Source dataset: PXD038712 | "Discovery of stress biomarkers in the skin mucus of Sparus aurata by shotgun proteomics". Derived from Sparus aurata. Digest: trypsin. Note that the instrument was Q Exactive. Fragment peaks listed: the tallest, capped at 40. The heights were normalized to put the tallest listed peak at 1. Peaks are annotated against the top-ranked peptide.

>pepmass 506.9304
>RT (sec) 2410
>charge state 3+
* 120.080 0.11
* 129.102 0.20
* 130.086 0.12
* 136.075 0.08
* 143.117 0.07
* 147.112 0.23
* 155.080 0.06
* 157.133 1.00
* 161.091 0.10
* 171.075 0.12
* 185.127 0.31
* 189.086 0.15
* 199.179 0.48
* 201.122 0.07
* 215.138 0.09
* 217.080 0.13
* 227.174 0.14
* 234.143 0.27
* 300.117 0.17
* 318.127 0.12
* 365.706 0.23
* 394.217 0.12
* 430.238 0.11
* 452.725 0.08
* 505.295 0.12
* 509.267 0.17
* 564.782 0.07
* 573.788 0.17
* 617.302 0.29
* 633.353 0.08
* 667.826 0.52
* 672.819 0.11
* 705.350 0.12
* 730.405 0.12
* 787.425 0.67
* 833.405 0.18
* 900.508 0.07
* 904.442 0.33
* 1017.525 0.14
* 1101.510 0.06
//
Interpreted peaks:
147.11	y1
234.14	y2
705.35	y6
833.41	y7
904.44	y8
452.73	y8++
1017.53	y9
509.27	y9++
573.79	y10++
617.30	y11++
667.83	y12++
185.13	b2
129.10	y1-H2O
130.09	y1-NH3
564.78	y10-H2O++
157.13	a2
161.09	int(TS-CO)
171.08	int(TS-H2O)
189.09	int(TS)
215.14	int(LT)
217.08	int(SE)
300.12	int(TSE-H2O)
318.13	int(TSE)
ID: ALTSELAQARDESK (99%)
Modifications: none | Chemical formula: C62H107N19O25 | Theoretical neutral mass: 1517.7686 Da | Mass error: +0.5 ppm | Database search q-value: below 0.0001 | Organism: Sparus aurata | Neutral mass: 1517.769 Da | Residues whose order the peaks leave open: A1-L2, A9-E12